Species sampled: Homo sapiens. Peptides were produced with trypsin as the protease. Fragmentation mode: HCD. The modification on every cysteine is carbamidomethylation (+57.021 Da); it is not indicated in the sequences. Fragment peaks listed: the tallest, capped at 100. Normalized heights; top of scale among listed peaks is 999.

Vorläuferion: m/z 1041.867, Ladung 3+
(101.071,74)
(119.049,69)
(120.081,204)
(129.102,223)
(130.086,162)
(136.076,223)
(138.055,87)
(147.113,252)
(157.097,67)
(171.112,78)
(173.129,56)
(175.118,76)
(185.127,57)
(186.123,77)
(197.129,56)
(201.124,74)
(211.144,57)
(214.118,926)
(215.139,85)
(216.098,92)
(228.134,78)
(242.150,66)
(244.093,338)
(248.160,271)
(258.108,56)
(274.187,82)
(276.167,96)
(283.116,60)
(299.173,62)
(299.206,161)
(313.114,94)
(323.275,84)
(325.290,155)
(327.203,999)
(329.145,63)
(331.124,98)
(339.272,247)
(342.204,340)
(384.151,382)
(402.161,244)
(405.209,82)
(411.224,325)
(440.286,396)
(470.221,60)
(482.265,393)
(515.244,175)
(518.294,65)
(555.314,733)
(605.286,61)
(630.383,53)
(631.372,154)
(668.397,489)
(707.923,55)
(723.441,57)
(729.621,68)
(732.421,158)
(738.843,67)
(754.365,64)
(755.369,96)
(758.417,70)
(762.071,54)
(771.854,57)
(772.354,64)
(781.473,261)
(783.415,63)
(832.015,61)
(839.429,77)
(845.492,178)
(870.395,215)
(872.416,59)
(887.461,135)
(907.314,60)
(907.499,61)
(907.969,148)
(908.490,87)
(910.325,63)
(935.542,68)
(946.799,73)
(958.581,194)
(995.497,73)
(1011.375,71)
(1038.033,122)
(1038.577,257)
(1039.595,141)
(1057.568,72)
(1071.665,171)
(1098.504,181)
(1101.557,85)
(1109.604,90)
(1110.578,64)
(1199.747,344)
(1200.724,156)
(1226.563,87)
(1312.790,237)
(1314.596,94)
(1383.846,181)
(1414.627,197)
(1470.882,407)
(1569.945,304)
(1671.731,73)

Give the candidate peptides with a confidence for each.
(carb)-AVILDLLQEALTESGLTSQDIDCIAYTK
Match confidence: confident

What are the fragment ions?
147.11: y1, 248.16: y2, 411.22: y3, 482.27: y4, 755.37: y6, 870.40: y7, 1098.50: y9, 1226.56: y10, 1414.63: y12, 214.12: b2, 327.20: b3, 440.29: b4, 555.31: b5, 668.40: b6, 781.47: b7, 1038.58: b9, 1109.60: b10, 129.10: y1-H2O, 130.09: y1-NH3, 605.29: y10-NH3^2, 186.12: a2, 299.21: a3, 171.11: int. GL, 185.13: int. AL, 197.13: int. LT-H2O, 215.14: int. LT, 216.10: int. SQ, 242.15: int. LQ, 244.09: int. QD, 258.11: int. QE, 313.11: int. SQD-H2O, 329.15: int. QEA, 331.12: int. SQD, 342.20: int. ILD, 101.07: immonium Q, 136.08: immonium Y

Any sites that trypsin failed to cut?
None.